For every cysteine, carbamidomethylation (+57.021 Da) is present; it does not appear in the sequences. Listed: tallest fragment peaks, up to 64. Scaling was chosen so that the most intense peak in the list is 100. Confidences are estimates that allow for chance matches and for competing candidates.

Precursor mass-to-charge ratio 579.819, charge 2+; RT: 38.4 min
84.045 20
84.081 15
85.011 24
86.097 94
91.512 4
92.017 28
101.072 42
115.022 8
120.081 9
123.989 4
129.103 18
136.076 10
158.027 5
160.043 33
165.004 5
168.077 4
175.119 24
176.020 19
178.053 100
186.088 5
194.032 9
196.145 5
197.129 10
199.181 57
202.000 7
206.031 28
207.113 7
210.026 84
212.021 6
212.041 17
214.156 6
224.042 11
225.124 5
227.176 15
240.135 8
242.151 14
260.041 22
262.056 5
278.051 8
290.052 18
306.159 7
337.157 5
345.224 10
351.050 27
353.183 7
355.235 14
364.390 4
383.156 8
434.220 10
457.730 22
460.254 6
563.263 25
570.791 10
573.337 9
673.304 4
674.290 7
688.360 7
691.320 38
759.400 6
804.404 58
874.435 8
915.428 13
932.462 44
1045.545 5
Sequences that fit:
* IIGALQDCLR | 55%
* IIGLAQDCLR | 15%
Fragment matches, taking the likeliest candidate: 175.119 y1 | 563.263 y4 | 691.320 y5 | 804.404 y6 | 932.462 y8 | 1045.545 y9 | 227.176 b2 | 355.235 b4 | 673.304 y5-18 | 674.290 y5-17 | 337.157 y5-18^2 | 915.428 y8-17 | 457.730 y8-18^2 | 199.181 a2 | 242.151 int. IGA | 84.045 imm(Q-17) | 86.097 imm(L/I) | 101.072 imm(Q)

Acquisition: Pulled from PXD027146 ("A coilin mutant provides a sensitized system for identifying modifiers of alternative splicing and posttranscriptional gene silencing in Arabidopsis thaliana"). The sample was taken from Arabidopsis thaliana. Experimental condition: strain: Col-0; material: seedlings; time: 2 weeks old. Digestion was done with trypsin. Acquired on Q Exactive with HCD.